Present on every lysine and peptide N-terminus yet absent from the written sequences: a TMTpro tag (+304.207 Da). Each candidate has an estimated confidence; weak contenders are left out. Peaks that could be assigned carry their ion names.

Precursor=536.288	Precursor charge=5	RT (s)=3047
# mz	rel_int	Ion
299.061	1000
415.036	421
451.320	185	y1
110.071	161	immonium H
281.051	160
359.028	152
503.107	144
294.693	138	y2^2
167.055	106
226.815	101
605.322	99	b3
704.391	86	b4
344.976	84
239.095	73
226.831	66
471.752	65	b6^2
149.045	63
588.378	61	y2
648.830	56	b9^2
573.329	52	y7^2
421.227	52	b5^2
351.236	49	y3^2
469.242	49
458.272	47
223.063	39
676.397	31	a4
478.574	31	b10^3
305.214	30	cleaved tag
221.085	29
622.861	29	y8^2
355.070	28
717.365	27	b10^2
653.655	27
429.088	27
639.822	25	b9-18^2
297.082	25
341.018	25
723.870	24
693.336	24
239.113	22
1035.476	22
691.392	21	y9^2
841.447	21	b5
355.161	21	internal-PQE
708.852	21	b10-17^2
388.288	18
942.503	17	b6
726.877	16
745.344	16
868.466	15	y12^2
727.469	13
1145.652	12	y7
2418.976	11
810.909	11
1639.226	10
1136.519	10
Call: EGNVHTPQEHVSIEDLHK
Reliability: high, 99%
Elemental formula: C104[13C]14H187N29[15N]4O37
Backbone bonds with an ion: 10 of 17
Protein: Succinyl-diaminopimelate desuccinylase (dapE, Q6MRF8)
Taxon: Bdellovibrio bacteriovorus
Order not shown by the fragments: E1-N3, P7-E9, S12-D15

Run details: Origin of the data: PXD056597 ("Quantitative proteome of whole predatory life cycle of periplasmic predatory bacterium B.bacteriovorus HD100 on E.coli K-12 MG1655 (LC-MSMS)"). The sample under study is from Bdellovibrio bacteriovorus HD100. Sample conditions: strain: HD100 and K-12 MG1655; material: cell pellet; genotype: wild type; medium: Ca/HEPES buffer. Enzyme: trypsin. Instrument for these spectra: Orbitrap Fusion Lumos.